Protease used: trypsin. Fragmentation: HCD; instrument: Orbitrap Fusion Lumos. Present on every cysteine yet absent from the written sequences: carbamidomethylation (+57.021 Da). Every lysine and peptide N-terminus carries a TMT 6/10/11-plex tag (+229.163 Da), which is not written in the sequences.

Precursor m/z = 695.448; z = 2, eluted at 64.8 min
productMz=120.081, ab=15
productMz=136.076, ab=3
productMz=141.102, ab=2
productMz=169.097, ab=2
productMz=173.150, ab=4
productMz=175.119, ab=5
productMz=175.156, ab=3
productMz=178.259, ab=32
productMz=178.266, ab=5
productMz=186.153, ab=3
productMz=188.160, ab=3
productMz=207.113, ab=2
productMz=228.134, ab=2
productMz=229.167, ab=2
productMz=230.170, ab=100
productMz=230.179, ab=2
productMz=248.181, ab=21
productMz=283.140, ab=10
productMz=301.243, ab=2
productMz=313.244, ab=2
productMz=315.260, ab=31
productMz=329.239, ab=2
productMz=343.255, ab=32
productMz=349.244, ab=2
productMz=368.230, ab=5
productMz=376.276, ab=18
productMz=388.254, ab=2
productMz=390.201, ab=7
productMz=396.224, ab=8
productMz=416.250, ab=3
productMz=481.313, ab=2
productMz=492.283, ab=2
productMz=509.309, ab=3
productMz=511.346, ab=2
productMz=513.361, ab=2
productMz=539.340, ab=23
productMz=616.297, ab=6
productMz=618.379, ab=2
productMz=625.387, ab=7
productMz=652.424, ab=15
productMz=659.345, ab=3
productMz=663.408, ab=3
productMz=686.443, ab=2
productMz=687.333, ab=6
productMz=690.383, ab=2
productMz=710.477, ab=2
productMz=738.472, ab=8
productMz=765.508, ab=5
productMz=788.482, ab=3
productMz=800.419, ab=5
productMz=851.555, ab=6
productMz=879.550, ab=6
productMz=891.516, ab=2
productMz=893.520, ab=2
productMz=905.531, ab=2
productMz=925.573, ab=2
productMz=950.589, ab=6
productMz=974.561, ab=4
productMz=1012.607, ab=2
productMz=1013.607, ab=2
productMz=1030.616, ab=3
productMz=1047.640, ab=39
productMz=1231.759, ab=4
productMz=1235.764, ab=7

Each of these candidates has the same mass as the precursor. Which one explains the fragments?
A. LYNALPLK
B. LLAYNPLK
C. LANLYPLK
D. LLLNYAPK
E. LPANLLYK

Choice E (LPANLLYK). Number of matched b and y ions: 3 for A, 3 for B, 3 for C, 3 for D and 12 for E.

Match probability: 0.99
Fragment assignments: 136.076 = imm(Y), 230.170 = whole tag, 283.140 = PAN internal, 315.260 = a1, 343.255 = b1, 376.276 = y1, 396.224 = PANL internal, 509.309 = PANLL internal, 511.346 = b3, 539.340 = y2, 625.387 = b4, 652.424 = y3, 686.443 = precursor-H2O^2, 710.477 = a5, 738.472 = b5, 765.508 = y4, 851.555 = b6, 879.550 = y5, 950.589 = y6, 1030.616 = y7-NH3, 1047.640 = y7